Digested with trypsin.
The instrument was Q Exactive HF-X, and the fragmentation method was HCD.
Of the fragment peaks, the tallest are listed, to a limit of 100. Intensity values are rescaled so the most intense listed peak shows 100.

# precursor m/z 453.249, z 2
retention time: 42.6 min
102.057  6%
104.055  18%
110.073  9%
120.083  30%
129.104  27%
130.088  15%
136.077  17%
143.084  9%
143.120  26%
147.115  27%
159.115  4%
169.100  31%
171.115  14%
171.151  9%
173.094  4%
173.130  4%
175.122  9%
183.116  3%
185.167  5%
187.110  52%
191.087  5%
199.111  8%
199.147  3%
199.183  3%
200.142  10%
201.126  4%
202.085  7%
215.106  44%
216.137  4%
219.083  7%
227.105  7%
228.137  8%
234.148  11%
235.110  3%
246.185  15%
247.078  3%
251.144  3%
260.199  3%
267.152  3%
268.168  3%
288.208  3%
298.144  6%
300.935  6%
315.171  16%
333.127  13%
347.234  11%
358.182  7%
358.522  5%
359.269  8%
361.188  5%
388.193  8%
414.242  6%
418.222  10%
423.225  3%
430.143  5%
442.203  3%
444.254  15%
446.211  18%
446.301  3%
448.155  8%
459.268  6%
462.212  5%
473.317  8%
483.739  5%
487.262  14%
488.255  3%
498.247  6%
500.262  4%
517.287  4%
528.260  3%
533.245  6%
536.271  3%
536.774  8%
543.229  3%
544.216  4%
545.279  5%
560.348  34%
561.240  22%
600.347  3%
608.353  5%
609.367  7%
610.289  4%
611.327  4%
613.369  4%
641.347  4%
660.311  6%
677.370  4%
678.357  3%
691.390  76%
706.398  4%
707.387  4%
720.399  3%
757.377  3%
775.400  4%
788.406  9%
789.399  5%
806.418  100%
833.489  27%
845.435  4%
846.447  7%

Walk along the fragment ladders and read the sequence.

The precursor is at m/z 453.249, its charge is 2+, and its neutral mass is 904.483 Da.

Take water plus a proton (19.018) as the start and read the y series from the C-terminus:
y1 147.115: +128.097 = K
y2 246.185: +99.070 = V
y3 359.269: +113.084 = L/I
y4 473.317: +114.048 = N
y5 560.348: +87.031 = S
y6 691.390: +131.042 = M
y7 806.418: +115.028 = D
Interval from the last y ion to the full peptide (MH+): 99.07 = V

Take a proton (1.007) as the start and read the b series from the N-terminus:
b2 215.106: +214.099 = a gap that fits D + V (order open)
b? 660.311: +445.205 = an unassigned stretch
The gap from the last b ion to the whole peptide (MH+, less water) is 227.17, which corresponds to a gap that fits K + V (order open)

Peptide matched to the spectrum: VDMSNLVK, computed mass 904.469 Da. These steps cannot tell L from I.

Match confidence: 99%
Fragment matches:
104.055  imm(M)
129.104  y1-H2O
130.088  y1-NH3
147.115  y1
187.110  a2
215.106  b2
246.185  y2
315.171  int SNL
333.127  int MSN
359.269  y3
414.242  int SNLV
446.211  int MSNL
448.155  int DMSN
473.317  y4
560.348  y5
660.311  b6
691.390  y6
788.406  y7-H2O
789.399  y7-NH3
806.418  y7